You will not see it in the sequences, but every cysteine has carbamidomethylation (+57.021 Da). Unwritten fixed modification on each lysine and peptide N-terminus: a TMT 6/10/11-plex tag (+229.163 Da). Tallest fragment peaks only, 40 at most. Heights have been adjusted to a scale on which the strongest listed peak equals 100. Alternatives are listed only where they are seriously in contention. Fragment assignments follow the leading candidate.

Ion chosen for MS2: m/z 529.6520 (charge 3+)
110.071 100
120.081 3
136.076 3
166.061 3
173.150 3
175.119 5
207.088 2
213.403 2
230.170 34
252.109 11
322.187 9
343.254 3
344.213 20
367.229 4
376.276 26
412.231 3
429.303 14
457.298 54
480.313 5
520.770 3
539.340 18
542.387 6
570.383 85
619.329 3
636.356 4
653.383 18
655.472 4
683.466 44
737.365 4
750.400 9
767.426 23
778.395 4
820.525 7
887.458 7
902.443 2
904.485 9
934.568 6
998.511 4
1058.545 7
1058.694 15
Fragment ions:
376.276,y(1) +K
539.340,y(2) +Y
653.383,y(3) +N
767.426,y(4) +N
904.485,y(5) +H
344.213,b(1) +N
457.298,b(2) +I
570.383,b(3) +L
683.466,b(4) +I
820.525,b(5) +H
934.568,b(6) +N
636.356,y(3)-NH3
750.400,y(4)-NH3
887.458,y(5)-NH3
429.303,a(2)
542.387,a(3)
655.472,a(4)
252.109,internal-HN
110.071,imm(H)
136.076,imm(Y)
230.170,intact tag
What it could be:
#1 NILIHNNYK: 99%
Molecular formula: C67[13C]8H121N17[15N]2O18; Error: -0.3 ppm; Intensity explained: 86%; Protein's organism: Homo sapiens; Order not shown by the fragments: none

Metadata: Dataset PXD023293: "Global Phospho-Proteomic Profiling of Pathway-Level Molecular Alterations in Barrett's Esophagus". The sample under study is from Homo sapiens. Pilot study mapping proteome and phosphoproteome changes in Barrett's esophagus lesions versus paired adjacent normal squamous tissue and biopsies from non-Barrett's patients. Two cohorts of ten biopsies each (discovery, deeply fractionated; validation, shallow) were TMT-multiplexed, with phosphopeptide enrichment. Sample conditions: material: esophageal biopsy; multiplexed: Barrett's esophagus, paired adjacent normal and non-Barrett's control biopsies. Cleaved with trypsin. Recorded on Q Exactive HF-X. Fragments with a clear isotope pattern were recalculated as singly charged ions.